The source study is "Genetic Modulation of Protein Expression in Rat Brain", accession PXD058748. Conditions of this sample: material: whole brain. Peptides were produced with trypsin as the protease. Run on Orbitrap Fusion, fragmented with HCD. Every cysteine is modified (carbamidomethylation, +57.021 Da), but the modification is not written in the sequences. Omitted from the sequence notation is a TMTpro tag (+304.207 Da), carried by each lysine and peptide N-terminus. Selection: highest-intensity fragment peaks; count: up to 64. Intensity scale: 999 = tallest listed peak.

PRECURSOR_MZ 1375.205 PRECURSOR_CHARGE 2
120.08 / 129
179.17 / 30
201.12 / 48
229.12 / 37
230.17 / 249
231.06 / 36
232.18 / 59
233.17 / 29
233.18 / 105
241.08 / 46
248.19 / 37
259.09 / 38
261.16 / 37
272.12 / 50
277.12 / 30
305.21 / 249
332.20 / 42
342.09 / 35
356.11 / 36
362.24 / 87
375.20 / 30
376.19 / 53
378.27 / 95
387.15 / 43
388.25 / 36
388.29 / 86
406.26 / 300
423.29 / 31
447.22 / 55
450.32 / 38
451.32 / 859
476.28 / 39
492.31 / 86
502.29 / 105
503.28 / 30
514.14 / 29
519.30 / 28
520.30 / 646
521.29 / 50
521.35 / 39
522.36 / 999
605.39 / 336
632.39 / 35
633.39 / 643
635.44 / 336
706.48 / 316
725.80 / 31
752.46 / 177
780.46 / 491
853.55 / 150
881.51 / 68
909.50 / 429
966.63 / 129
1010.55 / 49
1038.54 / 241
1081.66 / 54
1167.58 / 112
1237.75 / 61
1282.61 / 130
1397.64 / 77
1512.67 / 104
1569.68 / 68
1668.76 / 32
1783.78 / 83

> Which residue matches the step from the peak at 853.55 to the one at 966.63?
Measured gap 113.08 versus residue mass 113.08: a match to leucine or isoleucine (L/I).

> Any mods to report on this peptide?
No modifications to list.

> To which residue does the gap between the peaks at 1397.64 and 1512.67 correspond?
The residue mass of aspartate (D) is 115.03, which matches the gap of 115.03.

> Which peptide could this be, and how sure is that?
TNLFEEEDDDGVDLFAIAK
Probability correct: 99%

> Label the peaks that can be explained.
y2	522.36
y1	451.32
b2	520.30
b3	633.39
b4	780.46
b5	909.50
y3	635.44
a3	605.39
y4	706.48
b1	406.26
cleaved tag	305.21
b6	1038.54
a4	752.46
y5	853.55
b8	1282.61
Imm-F	120.08
y6	966.63
b7	1167.58
b2-H2O	502.29
b10	1512.67
a1	378.27
a2	492.31
b13	1783.78
b9	1397.64
a5	881.51
b11	1569.68
y9	1237.75
int DLFA	447.22
y7	1081.66
int DLF	376.19
int DGV	272.12
a6	1010.55
int DL-CO	201.12
int EE-H2O	241.08
int DDGV	387.15
int LFA	332.20
int EE	259.09
int DL	229.12
int LF	261.16
int DD	231.06
b12	1668.76
int FE	277.12
int NLF	375.20
b2-NH3	503.28
int LF-CO	233.17

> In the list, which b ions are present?
b1, b2, b3, b4, b5, b6, b7, b8, b9, b10, b11, b12 and b13.

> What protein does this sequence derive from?
WASH complex subunit 2 (Washc2, Q80X08), residues 653 to 671; the same sequence is also encoded elsewhere (other genes: 2).